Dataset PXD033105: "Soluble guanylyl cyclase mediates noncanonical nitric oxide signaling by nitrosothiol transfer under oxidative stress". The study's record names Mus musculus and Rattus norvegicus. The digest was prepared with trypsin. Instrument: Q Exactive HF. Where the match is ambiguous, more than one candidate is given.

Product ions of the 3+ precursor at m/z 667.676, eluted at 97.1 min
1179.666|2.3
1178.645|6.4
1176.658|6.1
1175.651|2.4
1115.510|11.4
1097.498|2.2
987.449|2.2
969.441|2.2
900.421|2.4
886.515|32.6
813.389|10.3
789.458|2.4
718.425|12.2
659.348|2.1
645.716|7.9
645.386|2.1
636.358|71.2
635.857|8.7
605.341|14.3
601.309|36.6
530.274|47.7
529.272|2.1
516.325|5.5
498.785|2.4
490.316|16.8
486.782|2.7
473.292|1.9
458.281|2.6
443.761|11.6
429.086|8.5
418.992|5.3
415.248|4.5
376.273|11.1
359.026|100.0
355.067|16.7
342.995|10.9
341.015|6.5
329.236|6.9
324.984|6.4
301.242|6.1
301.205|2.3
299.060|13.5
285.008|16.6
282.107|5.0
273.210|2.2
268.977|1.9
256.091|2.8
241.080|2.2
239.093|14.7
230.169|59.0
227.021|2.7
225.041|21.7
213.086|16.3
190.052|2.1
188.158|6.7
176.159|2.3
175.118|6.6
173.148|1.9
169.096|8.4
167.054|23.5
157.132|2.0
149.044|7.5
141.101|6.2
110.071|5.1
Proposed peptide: (tmt)-AGGDAPDSSQPALDNK(tmt)
Confidence in the match: firm
Chemical formula: C78[13C]8H139N21[15N]2O31
Calculated monoisotopic mass: 2000.0216 Da
Bond coverage: 13 of 15
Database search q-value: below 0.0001
Protein match: CLIP-associating protein 2 (Clasp2, Q99JD4)
Position in protein: 978-993
Precursor neutral mass: 2000.006 Da
Residues the ladder does not order: P6-D7
Ion assignments: 230.169 = intact tag, 273.210 = a1, 301.205 = b1, 376.273 = y1, 415.248 = b3, 443.761 = y6²⁺, 473.292 = y2-NH3, 490.316 = y2, 498.785 = y7-H2O²⁺, 530.274 = b4, 601.309 = b5, 605.341 = y3, 718.425 = y4, 789.458 = y5, 813.389 = b7, 886.515 = y6, 900.421 = b8, 969.441 = b9-H2O, 987.449 = b9, 1097.498 = b10-H2O, 1115.510 = b10